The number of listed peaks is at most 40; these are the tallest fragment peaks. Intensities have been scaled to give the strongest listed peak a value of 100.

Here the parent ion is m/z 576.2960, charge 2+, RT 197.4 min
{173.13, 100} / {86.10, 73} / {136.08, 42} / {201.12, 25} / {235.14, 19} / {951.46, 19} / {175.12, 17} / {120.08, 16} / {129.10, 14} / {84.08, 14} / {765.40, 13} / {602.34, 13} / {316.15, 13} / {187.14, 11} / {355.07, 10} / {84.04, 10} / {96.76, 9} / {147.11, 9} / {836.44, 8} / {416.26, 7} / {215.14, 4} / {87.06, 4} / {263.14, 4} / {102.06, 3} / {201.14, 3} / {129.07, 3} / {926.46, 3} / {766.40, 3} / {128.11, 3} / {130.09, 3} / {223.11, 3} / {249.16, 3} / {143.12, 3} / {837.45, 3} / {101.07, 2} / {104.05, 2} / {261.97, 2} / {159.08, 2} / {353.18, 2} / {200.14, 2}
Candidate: SIDAYWLQR
Conf.: firm
Explained intensity: 68% | Backbone bonds with an ion: 6 of 8 | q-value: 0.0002 | Source protein: U5 small nuclear ribonucleoprotein 200 kDa helicase (TRIADDRAFT_51100, B3SBW2) | Protein positions: 262-270 | Neutral mass: 1150.577 Da
Peak labels:
y1 175.12
y3 416.26
y4 602.34
y5 765.40
y6 836.44
y7 951.46
b2 201.12
b3 316.15
a2 173.13
immonium Q-NH3 84.04
immonium L/I 86.10
immonium Q 101.07
immonium Y 136.08

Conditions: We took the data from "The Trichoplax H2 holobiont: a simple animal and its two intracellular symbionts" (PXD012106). Derived from Trichoplax sp. H2. Conditions of this sample: material: whole animals. Digested with trypsin. The peptide ions were fragmented by HCD; the mass spectrometer was Q Exactive.